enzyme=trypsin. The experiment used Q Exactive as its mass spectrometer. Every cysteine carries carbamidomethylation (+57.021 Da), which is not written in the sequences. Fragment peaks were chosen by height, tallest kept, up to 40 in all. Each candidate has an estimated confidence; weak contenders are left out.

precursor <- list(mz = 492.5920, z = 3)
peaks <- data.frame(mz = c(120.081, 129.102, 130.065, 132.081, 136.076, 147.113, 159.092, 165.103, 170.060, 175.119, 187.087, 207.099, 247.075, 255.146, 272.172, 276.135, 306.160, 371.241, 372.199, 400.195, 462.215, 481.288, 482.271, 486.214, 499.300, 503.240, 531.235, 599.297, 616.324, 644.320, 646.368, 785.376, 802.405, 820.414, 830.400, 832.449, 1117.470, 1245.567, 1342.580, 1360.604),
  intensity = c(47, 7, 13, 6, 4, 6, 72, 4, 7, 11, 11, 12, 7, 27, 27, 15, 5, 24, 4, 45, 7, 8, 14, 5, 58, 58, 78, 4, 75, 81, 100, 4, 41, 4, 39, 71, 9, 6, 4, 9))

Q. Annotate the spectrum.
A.
- y1 +R, 175.119
- y2 +P, 272.172
- y3 +V, 371.241
- y4 +Q, 499.300
- y5 +F, 646.368
- y6 +W, 832.449
- b3 +REN, 400.195
- b4 +M, 531.235
- b5 +L, 644.320
- b6 +W, 830.400
- y2-NH3, 255.146
- y4-H2O, 481.288
- y4-NH3, 482.271
- a3, 372.199
- a4, 503.240
- a5, 616.324
- a6, 802.405
- int(FQ), 276.135
- int(WFQ), 462.215
- imm(F), 120.081
- imm(W), 159.092

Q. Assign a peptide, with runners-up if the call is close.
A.
#1 RENMLWFQVPR (99%)